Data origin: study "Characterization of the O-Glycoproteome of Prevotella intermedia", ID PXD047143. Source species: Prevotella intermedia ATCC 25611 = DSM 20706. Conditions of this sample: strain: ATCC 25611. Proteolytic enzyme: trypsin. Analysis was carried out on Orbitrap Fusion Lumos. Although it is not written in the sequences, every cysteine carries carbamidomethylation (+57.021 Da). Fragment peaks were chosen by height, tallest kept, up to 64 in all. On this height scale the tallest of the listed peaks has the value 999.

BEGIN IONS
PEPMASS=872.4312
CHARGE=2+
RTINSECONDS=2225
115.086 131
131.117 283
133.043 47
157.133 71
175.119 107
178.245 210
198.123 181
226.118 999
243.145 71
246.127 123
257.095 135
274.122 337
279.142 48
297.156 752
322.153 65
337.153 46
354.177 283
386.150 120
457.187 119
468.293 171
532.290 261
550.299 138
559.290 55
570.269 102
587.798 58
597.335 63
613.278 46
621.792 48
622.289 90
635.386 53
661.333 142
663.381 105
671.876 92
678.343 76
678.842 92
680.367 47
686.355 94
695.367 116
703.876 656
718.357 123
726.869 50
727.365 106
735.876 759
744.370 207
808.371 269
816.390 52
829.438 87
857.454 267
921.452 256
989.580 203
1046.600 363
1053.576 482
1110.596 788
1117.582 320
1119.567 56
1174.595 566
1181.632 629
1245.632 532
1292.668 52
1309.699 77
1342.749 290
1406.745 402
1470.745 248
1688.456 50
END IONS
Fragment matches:
| m/z | ion |
|---|---|
| 175.119 | y1 |
| 322.153 | y2 |
| 532.290 | y4 |
| 661.333 | y5 |
| 808.371 | y6 |
| 921.452 | y7 |
| 1117.582 | y9 |
| 559.290 | y9(2+) |
| 1174.595 | y10 |
| 587.798 | y10(2+) |
| 1245.632 | y11 |
| 1470.745 | y13 |
| 735.876 | y13(2+) |
| 274.122 | b2 |
| 570.269 | b5 |
| 468.293 | y4-64 |
| 597.335 | y5-64 |
| 744.370 | y6-64 |
| 857.454 | y7-64 |
| 1053.576 | y9-64 |
| 1110.596 | y10-64 |
| 1181.632 | y11-64 |
| 1309.699 | y12-64 |
| 678.343 | y12-18(2+) |
| 678.842 | y12-17(2+) |
| 1406.745 | y13-64 |
| 703.876 | y13-64(2+) |
| 726.869 | y13-18(2+) |
| 727.365 | y13-17(2+) |
| 246.127 | a2 |
| 226.118 | internal-AGP |
| 297.156 | internal-PQA |
| 354.177 | internal-PQAG |
| 386.150 | internal-CPQ |
| 457.187 | internal-CPQA |
| 550.299 | internal-PQAGPV |
| 133.043 | imm(C(cam)) |
Best hit: LCPQAGPVLM[+15.9949]EPIM[+15.9949]R 0.99
PTMs: oxidation on M10 and oxidation on M14
Precursor mass error: -2.2 ppm
Matched intensity: 77%
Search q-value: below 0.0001
Taxon: Prevotella intermedia
Residues the ladder does not order: L1-C2, P3-Q4, P7-V8, P12-I13